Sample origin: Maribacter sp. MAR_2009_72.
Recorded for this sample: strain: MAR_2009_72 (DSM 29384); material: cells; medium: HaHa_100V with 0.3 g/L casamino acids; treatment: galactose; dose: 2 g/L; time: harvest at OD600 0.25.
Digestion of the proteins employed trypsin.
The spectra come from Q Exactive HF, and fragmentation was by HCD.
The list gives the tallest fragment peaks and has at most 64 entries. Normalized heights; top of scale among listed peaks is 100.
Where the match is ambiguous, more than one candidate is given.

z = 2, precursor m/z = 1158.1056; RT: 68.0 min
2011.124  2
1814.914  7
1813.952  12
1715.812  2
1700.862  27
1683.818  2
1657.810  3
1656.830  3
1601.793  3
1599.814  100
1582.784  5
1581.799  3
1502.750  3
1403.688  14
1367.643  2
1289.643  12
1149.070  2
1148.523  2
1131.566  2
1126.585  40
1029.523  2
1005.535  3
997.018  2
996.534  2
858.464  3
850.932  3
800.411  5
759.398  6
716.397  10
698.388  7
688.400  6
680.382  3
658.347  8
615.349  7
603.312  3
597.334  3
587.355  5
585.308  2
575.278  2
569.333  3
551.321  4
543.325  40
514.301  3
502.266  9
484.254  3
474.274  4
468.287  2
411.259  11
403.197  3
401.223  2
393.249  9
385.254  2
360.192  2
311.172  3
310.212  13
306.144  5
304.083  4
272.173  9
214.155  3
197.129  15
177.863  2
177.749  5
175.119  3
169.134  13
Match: TGFPVLTPVNYPGNVTN(+0.98)GTIPR
Certainty: very strong, 99%
Molecular formula: C105H163N27O32
Calculated monoisotopic mass: 2314.1957 Da
Bond coverage: 17 of 21
Precursor neutral mass: 2314.197 Da
Interpreted peaks: 169.134 = PV-CO internal, 175.119 = y1, 197.129 = PV internal, 272.173 = y2, 306.144 = b3, 310.212 = PVL internal, 311.172 = PVN internal, 385.254 = y3, 403.197 = b4, 411.259 = PVLT internal, 468.287 = y4-H2O, 474.274 = a5, 484.254 = b5-H2O, 502.266 = b5, 543.325 = y5, 587.355 = a6, 597.334 = b6-H2O, 615.349 = b6, 658.347 = y6, 688.400 = a7, 698.388 = b7-H2O, 716.397 = b7, 759.398 = y7, 800.411 = y15(2+), 850.932 = y16(2+), 858.464 = y8, 996.534 = y19-H2O(2+), 997.018 = y19-NH3(2+), 1005.535 = y19(2+), 1029.523 = y10, 1126.585 = y11, 1289.643 = y12, 1403.688 = y13, 1502.750 = y14, 1581.799 = y15-H2O, 1582.784 = y15-NH3, 1599.814 = y15, 1683.818 = y16-NH3, 1700.862 = y16, 1813.952 = y17